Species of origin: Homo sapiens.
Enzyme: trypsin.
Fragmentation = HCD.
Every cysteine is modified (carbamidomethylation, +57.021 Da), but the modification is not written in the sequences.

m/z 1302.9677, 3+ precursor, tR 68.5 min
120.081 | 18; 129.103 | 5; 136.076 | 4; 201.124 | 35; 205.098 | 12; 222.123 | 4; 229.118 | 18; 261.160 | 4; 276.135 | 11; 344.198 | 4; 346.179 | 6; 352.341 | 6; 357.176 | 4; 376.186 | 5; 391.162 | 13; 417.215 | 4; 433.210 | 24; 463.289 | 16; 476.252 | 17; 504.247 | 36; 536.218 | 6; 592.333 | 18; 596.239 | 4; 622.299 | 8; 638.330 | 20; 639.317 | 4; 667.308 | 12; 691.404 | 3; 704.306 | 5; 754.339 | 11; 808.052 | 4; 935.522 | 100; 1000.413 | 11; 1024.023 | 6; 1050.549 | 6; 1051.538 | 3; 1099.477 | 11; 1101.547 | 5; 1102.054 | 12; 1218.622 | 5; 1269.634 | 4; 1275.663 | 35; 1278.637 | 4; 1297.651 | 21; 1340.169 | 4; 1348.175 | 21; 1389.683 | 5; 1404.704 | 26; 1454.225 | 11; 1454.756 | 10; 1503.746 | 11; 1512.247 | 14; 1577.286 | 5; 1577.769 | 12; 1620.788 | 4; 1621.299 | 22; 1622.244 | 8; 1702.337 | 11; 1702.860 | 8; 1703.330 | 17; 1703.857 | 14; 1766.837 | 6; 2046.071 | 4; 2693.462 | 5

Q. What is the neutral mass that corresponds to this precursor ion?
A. With 1.00728 as the proton mass, (m/z − 1.00728) × 3 = 3905.881 Da.

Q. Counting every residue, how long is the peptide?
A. The peptide has 36 residues.

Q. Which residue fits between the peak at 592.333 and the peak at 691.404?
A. The match is valine (V): gap 99.071, residue mass 99.068.

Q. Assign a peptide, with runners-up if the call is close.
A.
- DIFGAYSMDVITGTSFGVNIDSLNNPQDPFVESTKK - firm, 99%

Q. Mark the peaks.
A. 120.081 (imm. F), 129.103 (y1-H2O), 136.076 (imm. Y), 201.124 (a2), 205.098 (internal-FG), 229.118 (b2), 261.160 (internal-IF), 276.135 (internal-FGA), 344.198 (internal-PFV), 376.186 (b3), 433.210 (b4), 463.289 (y4), 476.252 (a5), 504.247 (b5), 592.333 (y5), 638.330 (y11^2), 639.317 (a6), 667.308 (b6), 691.404 (y6), 754.339 (b7), 935.522 (y8), 1000.413 (b9), 1050.549 (y9), 1099.477 (b10), 1101.547 (y20^2), 1102.054 (y20^2 M+1), 1218.622 (y22^2), 1275.663 (y11), 1297.651 (y24^2), 1348.175 (y25^2), 1389.683 (y12), 1404.704 (y26^2), 1454.225 (y27^2), 1503.746 (y13), 1577.286 (y29^2), 1620.788 (y30^2), 1702.337 (y31^2), 1703.857 (y15)

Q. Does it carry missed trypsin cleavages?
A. 1 in total, after K35.

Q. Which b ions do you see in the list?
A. b2, b3, b4, b5, b6, b7, b9 and b10.

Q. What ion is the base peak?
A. It is y8 at m/z 935.522: the last 8 residues (PFVESTKK), charge 1+.

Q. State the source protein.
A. Cytochrome P450 3A5 (CYP3A5, P20815), residues 174 to 209.